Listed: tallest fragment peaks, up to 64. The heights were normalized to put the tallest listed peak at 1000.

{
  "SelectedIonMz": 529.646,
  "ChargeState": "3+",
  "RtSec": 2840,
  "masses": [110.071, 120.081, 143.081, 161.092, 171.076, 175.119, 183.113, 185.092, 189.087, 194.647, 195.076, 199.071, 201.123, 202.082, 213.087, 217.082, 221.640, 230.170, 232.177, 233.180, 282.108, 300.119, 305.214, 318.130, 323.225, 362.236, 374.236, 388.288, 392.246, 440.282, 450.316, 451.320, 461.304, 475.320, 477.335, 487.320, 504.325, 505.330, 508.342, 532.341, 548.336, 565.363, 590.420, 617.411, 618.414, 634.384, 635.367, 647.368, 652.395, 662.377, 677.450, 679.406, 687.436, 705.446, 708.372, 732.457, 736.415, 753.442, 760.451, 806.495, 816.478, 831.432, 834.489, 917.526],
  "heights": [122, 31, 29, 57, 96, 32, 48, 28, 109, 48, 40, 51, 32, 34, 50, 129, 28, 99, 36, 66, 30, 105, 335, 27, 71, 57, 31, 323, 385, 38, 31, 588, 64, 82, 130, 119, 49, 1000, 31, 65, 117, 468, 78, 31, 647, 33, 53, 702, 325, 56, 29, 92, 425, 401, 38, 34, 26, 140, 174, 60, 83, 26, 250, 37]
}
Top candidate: [TMTpro]-SIISETSNK[TMTpro], near certain
Modified residues: a TMTpro tag on the N-terminus and a TMTpro tag on K9
Elemental formula: C56[13C]14H121N13[15N]4O23
Calculated monoisotopic mass: 1585.9172 Da
Intensity explained: 71%
Backbone bonds with an ion: 8 of 8
Observed mass: 1585.916 Da
Stretches of unproven order: none
Peaks accounted for: 451.320 y1 | 565.363 y2 | 652.395 y3 | 753.442 y4 | 392.246 b1 | 505.330 b2 | 618.414 b3 | 705.446 b4 | 834.489 b5 | 548.336 y2-NH3 | 634.384 y3-H2O | 635.367 y3-NH3 | 736.415 y4-NH3 | 487.320 b2-H2O | 687.436 b4-H2O | 816.478 b5-H2O | 917.526 b6-H2O | 477.335 a2 | 590.420 a3 | 677.450 a4 | 806.495 a5 | 161.092 internal-TS-CO | 171.076 internal-TS-H2O | 183.113 internal-IS-H2O | 189.087 internal-TS | 199.071 internal-SE-H2O | 201.123 internal-IS | 202.082 internal-SN | 217.082 internal-SE | 300.119 internal-SET-H2O | 318.130 internal-SET | 305.214 whole tag

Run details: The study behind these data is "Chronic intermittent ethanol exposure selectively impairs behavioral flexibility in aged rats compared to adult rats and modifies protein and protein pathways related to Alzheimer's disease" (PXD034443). The sample derives from Rattus norvegicus. The sample: material: hippocampus; time: aged (70 weeks old at start); tmt mix: ethanol gavage and water gavage rats; fraction: 17. The digest was prepared with trypsin. The measurements were made on Q Exactive HF.